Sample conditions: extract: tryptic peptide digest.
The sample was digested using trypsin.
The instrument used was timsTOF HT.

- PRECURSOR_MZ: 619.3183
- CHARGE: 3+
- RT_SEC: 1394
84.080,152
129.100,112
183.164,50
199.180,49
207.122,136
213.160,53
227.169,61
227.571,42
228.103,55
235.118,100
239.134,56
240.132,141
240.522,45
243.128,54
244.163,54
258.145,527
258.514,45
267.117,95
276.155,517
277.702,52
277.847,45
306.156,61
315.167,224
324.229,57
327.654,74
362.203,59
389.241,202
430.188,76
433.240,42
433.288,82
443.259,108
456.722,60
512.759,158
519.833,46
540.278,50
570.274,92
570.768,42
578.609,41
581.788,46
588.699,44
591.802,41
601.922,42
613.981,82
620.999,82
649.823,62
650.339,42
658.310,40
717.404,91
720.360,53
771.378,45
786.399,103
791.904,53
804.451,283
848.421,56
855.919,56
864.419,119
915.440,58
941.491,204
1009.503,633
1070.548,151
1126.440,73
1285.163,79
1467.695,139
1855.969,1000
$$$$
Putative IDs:
1. KGEKDVEEHSASGILEK [near certain, 99%]
PTMs: none
Formula: C78H130N22O30
Intensity explained: 41%
Bonds covered: 10 of 16
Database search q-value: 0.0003
Protein: Anion exchange protein (SLC4A1, A0ABI7ZBZ1)
Position in protein: 240-256
Protein's organism: Felis catus
Order not fixed by the main ion series: G2-E3, V6-E7, A11-I14, E16-K17
Fragment ions: 276.155 is y2, 389.241 is y3, 717.404 is y7, 804.451 is y8, 941.491 is y9, 1070.548 is y10, 649.823 is y12^2, 864.419 is y16^2, 315.167 is b3, 443.259 is b4, 786.399 is b7, 915.440 is b8, 570.274 is b10^2, 1467.695 is b14, 258.145 is y2-18, 855.919 is y16-17^2, 540.278 is b5-18, 84.080 is imm. K-17